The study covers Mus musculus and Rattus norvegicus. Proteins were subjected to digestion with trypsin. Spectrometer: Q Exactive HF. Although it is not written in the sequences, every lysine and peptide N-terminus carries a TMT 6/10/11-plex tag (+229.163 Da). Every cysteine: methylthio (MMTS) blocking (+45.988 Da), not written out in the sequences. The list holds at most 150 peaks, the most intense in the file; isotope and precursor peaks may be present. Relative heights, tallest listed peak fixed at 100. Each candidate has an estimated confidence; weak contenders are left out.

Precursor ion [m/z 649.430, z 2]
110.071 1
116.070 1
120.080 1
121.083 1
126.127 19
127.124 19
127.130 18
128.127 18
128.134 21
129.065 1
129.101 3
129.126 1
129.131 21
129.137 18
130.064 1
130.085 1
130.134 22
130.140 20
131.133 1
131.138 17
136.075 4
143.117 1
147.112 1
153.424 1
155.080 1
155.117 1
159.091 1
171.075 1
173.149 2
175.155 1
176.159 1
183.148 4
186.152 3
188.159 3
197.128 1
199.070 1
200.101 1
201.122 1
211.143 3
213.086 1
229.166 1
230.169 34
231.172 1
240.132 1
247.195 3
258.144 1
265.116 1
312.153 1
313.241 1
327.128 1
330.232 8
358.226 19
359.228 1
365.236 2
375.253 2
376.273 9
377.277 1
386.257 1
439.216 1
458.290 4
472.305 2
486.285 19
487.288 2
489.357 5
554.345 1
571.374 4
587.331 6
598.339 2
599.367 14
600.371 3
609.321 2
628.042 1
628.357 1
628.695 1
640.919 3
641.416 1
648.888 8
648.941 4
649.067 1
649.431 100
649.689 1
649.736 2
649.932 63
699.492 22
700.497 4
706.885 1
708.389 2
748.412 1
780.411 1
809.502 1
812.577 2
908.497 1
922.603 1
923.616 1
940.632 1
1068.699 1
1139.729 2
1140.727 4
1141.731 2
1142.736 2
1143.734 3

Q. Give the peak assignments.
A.
376.273 y1 +K
489.357 y2 +L
699.492 y4 +PI
812.577 y5 +I
940.632 y6 +Q
358.226 b1 +Q
486.285 b2 +Q
599.367 b3 +I
809.502 b5 +PI
330.232 a1
458.290 a2
571.374 a3
640.919 prec-NH3^2
649.431 prec^2
183.148 internal IP-CO
211.143 internal IP
230.169 cleaved tag
126.127 reporter ion
127.124 reporter ion
127.130 reporter ion
128.127 reporter ion
128.134 reporter ion
129.126 reporter ion
129.131 reporter ion
129.137 reporter ion
130.134 reporter ion
130.140 reporter ion
131.133 reporter ion
131.138 reporter ion
231.172 cleaved tag isotope
359.228 b1 isotope
377.277 y1 isotope
487.288 b2 isotope
600.371 b3 isotope
641.416 prec-NH3^2 isotope
649.932 prec^2 isotope
700.497 y4 isotope

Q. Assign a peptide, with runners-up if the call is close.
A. QQIPILK [very high]